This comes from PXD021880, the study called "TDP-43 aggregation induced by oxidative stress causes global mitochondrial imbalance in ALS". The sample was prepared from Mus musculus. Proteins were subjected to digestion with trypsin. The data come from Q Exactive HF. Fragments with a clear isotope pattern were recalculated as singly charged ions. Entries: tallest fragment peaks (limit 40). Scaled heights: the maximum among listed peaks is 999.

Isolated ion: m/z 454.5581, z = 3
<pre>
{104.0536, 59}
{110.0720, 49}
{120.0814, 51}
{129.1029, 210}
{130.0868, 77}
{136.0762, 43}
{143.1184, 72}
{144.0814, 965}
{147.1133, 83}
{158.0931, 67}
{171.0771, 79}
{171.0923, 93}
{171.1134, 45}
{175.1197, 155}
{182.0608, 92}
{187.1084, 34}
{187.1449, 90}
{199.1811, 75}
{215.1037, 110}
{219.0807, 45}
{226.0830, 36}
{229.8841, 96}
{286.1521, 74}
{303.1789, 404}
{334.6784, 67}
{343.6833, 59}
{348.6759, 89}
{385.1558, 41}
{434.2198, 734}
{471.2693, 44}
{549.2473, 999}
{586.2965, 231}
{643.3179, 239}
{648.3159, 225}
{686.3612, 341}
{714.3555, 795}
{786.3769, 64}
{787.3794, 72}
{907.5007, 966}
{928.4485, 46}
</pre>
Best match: SGRGLDGAVDMGAR
Confidence: confident, 99%
Modified residues: none
Molecular formula: C53H92N20O20S
Monoisotopic mass: 1360.6517 Da
Precursor mass error: +0.5 ppm
Backbone bonds with an ion: 8 of 13
Protein match: Aldehyde dehydrogenase family 16 member A1 (Aldh16a1, Q571I9)
Location: 332-345
Taxon: Mus musculus
Observed mass: 1360.652 Da
Fragment ions: 175.1197: y1 | 303.1789: y3 | 434.2198: y4 | 549.2473: y5 | 648.3159: y6 | 471.2693: b5 | 586.2965: b6 | 643.3179: b7 | 714.3555: b8 | 928.4485: b10 | 158.0931: y1-NH3 | 286.1521: y3-NH3 | 348.6759: b8-H2O^2 | 686.3612: a8 | 143.1184: int(GL-CO) | 171.1134: int(GL) | 187.1084: int(VD-CO) | 215.1037: int(VD) | 104.0536: Imm-M